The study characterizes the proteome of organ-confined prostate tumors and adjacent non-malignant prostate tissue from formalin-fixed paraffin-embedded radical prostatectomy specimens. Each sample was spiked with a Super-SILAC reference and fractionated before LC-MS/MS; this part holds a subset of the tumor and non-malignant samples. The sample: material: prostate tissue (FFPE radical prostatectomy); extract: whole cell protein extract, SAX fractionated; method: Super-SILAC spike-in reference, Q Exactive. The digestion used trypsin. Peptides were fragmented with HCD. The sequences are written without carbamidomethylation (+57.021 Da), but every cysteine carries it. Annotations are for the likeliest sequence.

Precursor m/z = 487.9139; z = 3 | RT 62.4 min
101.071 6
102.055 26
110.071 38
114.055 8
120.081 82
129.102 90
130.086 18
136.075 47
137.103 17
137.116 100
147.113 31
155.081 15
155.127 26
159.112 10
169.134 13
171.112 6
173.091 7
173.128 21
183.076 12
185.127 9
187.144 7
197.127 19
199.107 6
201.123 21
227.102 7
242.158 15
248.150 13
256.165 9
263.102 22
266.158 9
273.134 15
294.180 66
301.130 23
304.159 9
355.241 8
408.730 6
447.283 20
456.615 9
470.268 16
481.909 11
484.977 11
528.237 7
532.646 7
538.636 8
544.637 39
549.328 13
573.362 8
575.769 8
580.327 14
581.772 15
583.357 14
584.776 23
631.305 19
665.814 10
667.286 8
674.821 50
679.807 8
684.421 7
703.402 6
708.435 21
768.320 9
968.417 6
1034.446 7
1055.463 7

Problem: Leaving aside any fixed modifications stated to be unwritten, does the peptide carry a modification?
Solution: No, none to report.

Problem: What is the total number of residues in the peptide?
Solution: Its length is 12 residues.

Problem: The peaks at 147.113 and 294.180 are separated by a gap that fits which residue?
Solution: They sit 147.067 apart, and that matches phenylalanine (F) (residue mass 147.068).

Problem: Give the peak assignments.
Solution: y1-H2O 129.102, imm. F 120.081, y2 294.180, y11^2 674.821, imm. H 110.071, y1 147.113, imm. E 102.055, b10^2 584.776, b2 201.123, a2 173.128, y10^2 631.305, y1-NH3 130.086, y9^2 581.772, precursor-H2O^3 481.909, y11-H2O^2 665.814, y5 667.286, b10-H2O^2 575.769, y8 1034.446

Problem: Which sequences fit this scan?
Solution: LSVKEHTEEDFK
Estimated confidence: 0.99

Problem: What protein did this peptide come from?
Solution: Large ribosomal subunit protein mL48 (MRPL48, Q96GC5), residues 184 to 195.

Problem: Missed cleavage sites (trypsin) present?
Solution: 1; cleavage was missed after K4.

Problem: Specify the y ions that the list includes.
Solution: y1, y2, y5, y8, y9, y10 and y11.